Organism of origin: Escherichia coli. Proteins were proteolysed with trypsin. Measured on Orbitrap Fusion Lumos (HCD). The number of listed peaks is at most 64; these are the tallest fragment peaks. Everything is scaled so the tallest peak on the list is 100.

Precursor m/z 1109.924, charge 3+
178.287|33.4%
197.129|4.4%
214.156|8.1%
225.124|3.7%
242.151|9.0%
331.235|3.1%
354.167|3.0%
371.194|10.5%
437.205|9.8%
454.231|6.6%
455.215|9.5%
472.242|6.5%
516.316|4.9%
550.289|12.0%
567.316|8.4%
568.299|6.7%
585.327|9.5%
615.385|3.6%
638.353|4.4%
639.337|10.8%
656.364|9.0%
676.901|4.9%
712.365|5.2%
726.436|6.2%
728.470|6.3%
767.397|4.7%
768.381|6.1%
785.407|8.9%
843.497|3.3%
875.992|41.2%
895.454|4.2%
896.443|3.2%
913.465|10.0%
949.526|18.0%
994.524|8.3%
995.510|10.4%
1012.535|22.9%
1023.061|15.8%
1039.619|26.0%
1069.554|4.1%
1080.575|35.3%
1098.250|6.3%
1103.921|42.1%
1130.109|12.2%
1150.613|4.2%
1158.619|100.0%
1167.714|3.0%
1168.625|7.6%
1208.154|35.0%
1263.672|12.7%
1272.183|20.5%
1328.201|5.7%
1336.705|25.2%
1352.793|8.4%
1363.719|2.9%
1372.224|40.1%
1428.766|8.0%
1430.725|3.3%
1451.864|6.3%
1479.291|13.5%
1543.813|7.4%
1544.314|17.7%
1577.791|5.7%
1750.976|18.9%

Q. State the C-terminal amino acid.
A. K, that is, lysine.

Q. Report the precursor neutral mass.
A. Result 3326.750 Da; calc: (m/z − 1.00728) × 3.

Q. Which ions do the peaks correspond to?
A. 331.235 y3, 516.316 y5, 615.385 y6, 728.470 y7, 843.497 y8, 1039.619 y10, 1167.714 y11, 1352.793 y13, 676.901 y13^2, 1451.864 y14, 726.436 y14^2, 1750.976 y17, 875.992 y17^2, 949.526 y18^2, 1023.061 y19^2, 1080.575 y20^2, 1130.109 y21^2, 1158.619 y22^2, 1208.154 y23^2, 1272.183 y24^2, 1336.705 y25^2, 1372.224 y26^2, 1428.766 y27^2, 1479.291 y28^2, 1543.813 y29^2, 242.151 b2, 371.194 b3, 472.242 b4, 585.327 b5, 656.364 b6, 785.407 b7, 913.465 b8, 1012.535 b9, 1069.554 b10, 1168.625 b11, 1430.725 b13, 1577.791 b14, 1263.672 y24-NH3^2, 1328.201 y25-NH3^2, 1363.719 y26-NH3^2, 225.124 b2-NH3, 354.167 b3-NH3, 454.231 b4-H2O, 455.215 b4-NH3, 567.316 b5-H2O, 568.299 b5-NH3, 638.353 b6-H2O, 639.337 b6-NH3, 767.397 b7-H2O, 768.381 b7-NH3, 895.454 b8-H2O, 896.443 b8-NH3, 994.524 b9-H2O, 995.510 b9-NH3, 1150.613 b11-H2O, 214.156 a2, 1103.921 parent-H2O^3, 197.129 int. PV, 1544.314 y29^2 isotope

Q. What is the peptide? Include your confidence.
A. QLETLAEQVGVDFFPSDVGQKPVDIVNAALK
Conf.: 99%

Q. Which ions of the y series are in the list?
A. y3, y5, y6, y7, y8, y10, y11, y13, y14, y17, y18, y19, y20, y21, y22, y23, y24, y25, y26, y27, y28 and y29.

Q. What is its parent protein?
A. Signal recognition particle protein (ffh, P0AGD9), residues 147 to 177.

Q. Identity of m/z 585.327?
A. You are looking at b5 at m/z 585.327, which corresponds to the first 5 residues (QLETL), charge 1+.

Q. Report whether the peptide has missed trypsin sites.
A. Missed sites: 0.